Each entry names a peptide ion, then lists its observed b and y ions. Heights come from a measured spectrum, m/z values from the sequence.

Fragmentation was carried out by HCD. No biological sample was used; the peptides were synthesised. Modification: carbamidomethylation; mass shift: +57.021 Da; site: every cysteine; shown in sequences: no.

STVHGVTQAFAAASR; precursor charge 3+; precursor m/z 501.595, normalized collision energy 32
175.119	15	y1
189.087	3	b2
238.135	1	y5++
262.151	6	y2
311.669	4	y6++
333.188	27	y3
341.680	4	b7++
404.225	71	y4
405.709	8	b8++
425.214	8	b4
441.227	10	b9++
475.262	100	y5
482.236	8	b5
514.762	2	b10++
581.304	19	b6
608.315	2	y12++
622.331	54	y6
682.352	10	b7
693.368	28	y7
810.410	18	b8
821.426	1	y8
881.448	37	b9
1028.516	3	b10

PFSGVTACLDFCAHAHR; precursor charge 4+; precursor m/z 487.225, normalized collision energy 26
175.119	17	y1
245.128	5	b2
296.159	3	y5++
312.178	9	y2
332.160	4	b3
376.174	18	y6++
383.215	14	y3
389.182	11	b4
429.522	25	y10+++
449.709	39	y7++
488.250	29	b5
507.222	97	y8++
520.274	19	y4
563.764	100	y9++
589.298	17	b6
591.311	16	y5
643.779	98	y10++
660.335	19	b7
679.298	32	y11++
729.822	3	y12++
751.342	14	y6
820.366	8	b8
1013.437	7	y8

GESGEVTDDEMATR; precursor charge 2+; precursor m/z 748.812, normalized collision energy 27
175.119	3	y1
187.071	15	b2
274.103	28	b3
276.167	4	y2
331.125	4	b4
347.204	9	y3
460.167	11	b5
478.244	5	y4
559.236	8	b6
607.287	8	y5
655.780	6	y12++
660.284	3	b7
722.314	14	y6
837.341	27	y7
938.388	100	y8
1037.457	50	y9
1166.499	10	y10
1223.521	15	y11
1310.553	10	y12

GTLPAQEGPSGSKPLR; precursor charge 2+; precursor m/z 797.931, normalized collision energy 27
175.119	1	y1
385.256	7	y3
578.309	4	y11++
654.333	3	b14++
657.404	1	y6
662.354	100	y13++
697.352	3	b7
718.896	14	y14++
841.489	7	y8
898.510	16	y9
1027.553	9	y10
1155.612	4	y11
1226.649	3	y12
1323.702	12	y13

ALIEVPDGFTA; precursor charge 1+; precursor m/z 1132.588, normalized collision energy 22
427.255	9	b4
526.324	17	b5
607.272	100	y6
706.341	10	y7
738.403	1	b7
795.425	3	b8
835.383	6	y8
942.493	22	b9
948.467	2	y9
1043.541	8	b10

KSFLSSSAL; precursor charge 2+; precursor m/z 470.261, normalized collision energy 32
132.102	100	y1
203.139	30	y2
216.134	4	b2
282.163	7	b5++
290.171	4	y3
363.203	4	b3
464.235	1	y5
476.287	24	b4
563.319	12	b5
650.351	9	b6
737.383	28	b7
808.420	35	b8

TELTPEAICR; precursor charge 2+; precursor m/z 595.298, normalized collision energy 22
231.098	32	b2
335.150	4	y2
344.182	21	b3
373.187	20	y6++
423.711	6	y7++
445.229	39	b4
448.234	2	y3
480.253	4	y8++
519.271	3	y4
544.774	1	y9++
648.313	2	y5
745.366	100	y6
846.414	25	y7
959.498	22	y8

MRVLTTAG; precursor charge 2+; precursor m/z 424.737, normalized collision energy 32
147.076	92	y2
248.124	8	y3
288.149	29	b2
359.216	8	y7++
387.217	34	b3
500.301	65	b4
601.349	40	b5
702.397	100	b6

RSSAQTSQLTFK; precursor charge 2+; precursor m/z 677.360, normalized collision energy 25
147.113	45	y1
294.181	94	y2
316.162	5	b6++
395.229	58	y3
402.210	3	b4
423.707	13	b8++
480.249	22	b9++
508.313	17	y4
530.268	19	b5
530.773	52	b10++
604.307	5	b11++
631.316	15	b6
636.372	7	y5
718.348	16	b7
723.404	7	y6
824.451	5	y7
846.406	55	b8
959.490	70	b9
1060.538	100	b10
1197.611	8	y11
1207.607	62	b11

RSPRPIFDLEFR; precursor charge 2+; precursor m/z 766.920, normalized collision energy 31
175.119	25	y1
322.187	88	y2
485.267	12	b8++
564.314	100	y4
679.864	12	b11++
688.870	100	y11++
969.526	38	b8
1036.546	12	y8
1211.653	12	b10

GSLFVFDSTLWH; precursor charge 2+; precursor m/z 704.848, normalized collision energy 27
145.061	1	b2
156.077	15	y1
258.145	35	b3
342.156	30	y2
405.213	36	b4
453.211	2	y7++
455.240	8	y3
502.745	2	y8++
504.282	17	b5
556.288	7	y4
576.280	5	y9++
632.822	2	y10++
643.320	18	y5
651.350	2	b6
758.347	29	y6
766.377	1	b7
905.415	100	y7
1004.484	53	y8
1151.552	23	y9